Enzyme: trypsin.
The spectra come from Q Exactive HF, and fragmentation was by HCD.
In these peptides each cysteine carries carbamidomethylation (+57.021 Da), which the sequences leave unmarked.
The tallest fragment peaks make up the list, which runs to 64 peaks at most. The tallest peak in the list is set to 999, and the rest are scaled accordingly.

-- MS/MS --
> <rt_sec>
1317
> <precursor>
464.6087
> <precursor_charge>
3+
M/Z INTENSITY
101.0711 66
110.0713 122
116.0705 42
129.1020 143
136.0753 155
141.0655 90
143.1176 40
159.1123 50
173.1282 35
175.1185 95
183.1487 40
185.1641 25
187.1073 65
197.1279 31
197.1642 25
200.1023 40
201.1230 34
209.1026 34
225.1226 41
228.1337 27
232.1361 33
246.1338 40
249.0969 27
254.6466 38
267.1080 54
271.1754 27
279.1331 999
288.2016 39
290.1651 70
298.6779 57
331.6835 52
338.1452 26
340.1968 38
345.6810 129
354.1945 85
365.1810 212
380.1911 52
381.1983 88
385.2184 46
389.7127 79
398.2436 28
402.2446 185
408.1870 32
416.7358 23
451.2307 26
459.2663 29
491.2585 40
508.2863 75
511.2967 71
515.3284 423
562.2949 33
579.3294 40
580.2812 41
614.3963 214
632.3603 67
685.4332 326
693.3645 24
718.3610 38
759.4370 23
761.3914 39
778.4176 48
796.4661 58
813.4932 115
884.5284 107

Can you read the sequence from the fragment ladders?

From precursor m/z 464.6087 and charge 3+, the neutral mass comes to 1390.804 Da.

Series: y; read from: C-terminus; start: water plus a proton (19.018):
y1 175.1185: +156.1007 = R
y2 288.2016: +113.0831 = L/I
y3 402.2446: +114.0430 = N
y4 515.3284: +113.0838 = L/I
y5 614.3963: +99.0679 = V
y6 685.4332: +71.0369 = A
y7 813.4932: +128.0600 = Q
y8 884.5284: +71.0352 = A
From the last y ion up to MH+: 507.28 = residues not identified by this step

Beginning at a proton (1.007), read the b ions from the N-terminus:
b 508.2863: +507.2790 = residues not identified by this step
b 778.4176: +270.1313 = a mass that would fit N + R

From these steps alone: {507.2790}AQAVLNLR. Each L may be isoleucine.

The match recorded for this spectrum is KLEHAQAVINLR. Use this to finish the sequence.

Gap 507.2790 -> KLEH (507.281)
Its calculated mass is 1390.804 Da, and the precursor gives 1390.804.

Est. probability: 0.99
Labelled peaks:
* 515.3284 = y4
* 685.4332 = y6
* 614.3963 = y5
* 402.2446 = y3
* 345.6810 = b6-NH3 2+
* 110.0713 = immonium H
* 813.4932 = y7
* 884.5284 = y8
* 175.1185 = y1
* 381.1983 = b7-NH3 2+
* 354.1945 = b6 2+
* 389.7127 = b7 2+
* 508.2863 = b4
* 511.2967 = y9 2+
* 290.1651 = b5 2+
* 632.3603 = y11 2+
* 101.0711 = immonium Q
* 796.4661 = y7-NH3
* 267.1080 = int EH
* 380.1911 = int LEH
* 778.4176 = b7
* 385.2184 = y3-NH3
* 246.1338 = b4-NH3 2+
* 491.2585 = b4-NH3
* 200.1023 = int AQ
* 761.3914 = b7-NH3
* 288.2016 = y2
* 254.6466 = b4 2+
* 209.1026 = int HA
* 562.2949 = b5-NH3
* 271.1754 = y2-NH3
* 228.1337 = int IN
* 249.0969 = int EH-H2O
* 338.1452 = int EHA
* 451.2307 = int LEHA